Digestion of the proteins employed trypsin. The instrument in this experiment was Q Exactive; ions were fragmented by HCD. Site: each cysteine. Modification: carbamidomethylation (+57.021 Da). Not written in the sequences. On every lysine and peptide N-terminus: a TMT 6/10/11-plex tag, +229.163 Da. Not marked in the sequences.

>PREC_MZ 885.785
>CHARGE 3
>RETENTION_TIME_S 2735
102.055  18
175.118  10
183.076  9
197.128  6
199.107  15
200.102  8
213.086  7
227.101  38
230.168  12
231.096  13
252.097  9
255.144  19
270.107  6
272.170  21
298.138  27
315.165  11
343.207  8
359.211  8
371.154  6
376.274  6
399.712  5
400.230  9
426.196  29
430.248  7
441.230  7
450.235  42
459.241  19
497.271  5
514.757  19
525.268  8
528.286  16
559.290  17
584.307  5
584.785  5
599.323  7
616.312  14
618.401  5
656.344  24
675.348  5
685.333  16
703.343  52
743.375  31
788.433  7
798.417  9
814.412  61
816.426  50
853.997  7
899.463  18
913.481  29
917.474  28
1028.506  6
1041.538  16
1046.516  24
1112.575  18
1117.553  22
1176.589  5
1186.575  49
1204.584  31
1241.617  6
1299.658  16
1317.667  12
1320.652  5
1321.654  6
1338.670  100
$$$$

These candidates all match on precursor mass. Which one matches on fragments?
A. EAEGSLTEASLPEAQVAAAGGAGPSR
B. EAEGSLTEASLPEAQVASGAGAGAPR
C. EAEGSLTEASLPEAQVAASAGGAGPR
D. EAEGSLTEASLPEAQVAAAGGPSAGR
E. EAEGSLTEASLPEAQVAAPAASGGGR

Candidate B.

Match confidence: 0.99
What each peak is:
- y15, 1338.670
- y10, 814.412
- b5, 703.343
- b6, 816.426
- b10-H2O, 1186.575
- int. PE, 227.101
- b10, 1204.584
- y9, 743.375
- y11, 913.481
- int. PEAQ, 426.196
- b7, 917.474
- int. PEA, 298.138
- y8, 656.344
- b8, 1046.516
- b9, 1117.553
- y2, 272.170
- y2-NH3, 255.144
- imm E, 102.055
- b7-H2O, 899.463
- y13, 1112.575
- b3, 559.290
- b11-H2O, 1299.658
- b5-H2O, 685.333
- y6, 528.286
- y12, 1041.538
- int. PE-CO, 199.107
- b4, 616.312
- int. TE, 231.096
- b11, 1317.667
- intact tag, 230.168
- int. VASG, 315.165
- y1, 175.118
- b6-H2O, 798.417
- y4, 400.230
- int. AQ, 200.102
- b1, 359.211
- int. PEAQV, 525.268
- y3, 343.207
- int. TE-H2O, 213.086
- a6, 788.433
- b2, 430.248
- y7, 599.323
- y14, 1241.617
- b8-H2O, 1028.506
- y15-NH3, 1321.654
- y15-H2O, 1320.652
- a5, 675.348
- a10, 1176.589